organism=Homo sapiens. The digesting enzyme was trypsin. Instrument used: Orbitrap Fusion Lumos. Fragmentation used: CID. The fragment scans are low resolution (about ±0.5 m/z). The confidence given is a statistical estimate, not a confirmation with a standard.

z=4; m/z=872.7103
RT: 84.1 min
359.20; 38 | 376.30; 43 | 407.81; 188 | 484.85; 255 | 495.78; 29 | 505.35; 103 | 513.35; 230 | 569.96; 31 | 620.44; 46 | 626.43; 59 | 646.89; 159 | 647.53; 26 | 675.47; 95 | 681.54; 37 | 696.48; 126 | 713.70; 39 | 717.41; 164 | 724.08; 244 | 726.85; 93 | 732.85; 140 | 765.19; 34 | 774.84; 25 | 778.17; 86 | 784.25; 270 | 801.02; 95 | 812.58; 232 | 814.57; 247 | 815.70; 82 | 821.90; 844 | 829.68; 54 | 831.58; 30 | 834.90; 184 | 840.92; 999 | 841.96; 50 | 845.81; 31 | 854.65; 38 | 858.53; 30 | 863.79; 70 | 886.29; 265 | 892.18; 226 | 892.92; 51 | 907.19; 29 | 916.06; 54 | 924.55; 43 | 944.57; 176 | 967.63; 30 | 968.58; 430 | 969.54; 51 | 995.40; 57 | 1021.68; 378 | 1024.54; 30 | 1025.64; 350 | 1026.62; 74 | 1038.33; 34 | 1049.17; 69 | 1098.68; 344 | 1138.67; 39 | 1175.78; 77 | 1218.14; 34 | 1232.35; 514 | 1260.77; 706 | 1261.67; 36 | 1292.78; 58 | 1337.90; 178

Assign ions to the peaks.
376.30,y1
505.35,y2
620.44,y3
717.41,y4
814.57,y5
407.81,y5 2+
968.58,y7
484.85,y7 2+
1025.64,y8
513.35,y8 2+
1138.67,y9
569.96,y9 2+
1292.78,y11
646.89,y11 2+
724.08,y13 2+
801.02,y15 2+
829.68,y16 2+
1049.17,y21 2+
696.48,b10 2+
916.06,b15 2+
944.57,b16 2+
1021.68,b18 2+
732.85,b20 3+
1175.78,b22 2+
784.25,b22 3+
1232.35,b23 2+
821.90,b23 3+
1260.77,b24 2+
840.92,b24 3+
1337.90,b26 2+
892.18,b26 3+
1098.68,b8 or b20 2+
815.70,y5 M+1
969.54,y7 M+1
1026.62,y8 M+1

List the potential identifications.
[TMT6plex]-GLEC[Carbamidomethyl]PALQHRPSPASGPGPGPGLGPGPPDEK[TMT6plex] 99%

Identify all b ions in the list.
b10, b15, b16, b18, b20, b22, b23, b24 and b26.

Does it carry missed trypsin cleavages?
No site was missed.

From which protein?
Rho GTPase-activating protein 30 (ARHGAP30, Q7Z6I6), residues 446 to 476.

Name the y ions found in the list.
y1, y2, y3, y4, y5, y7, y8, y9, y11, y13, y15, y16 and y21.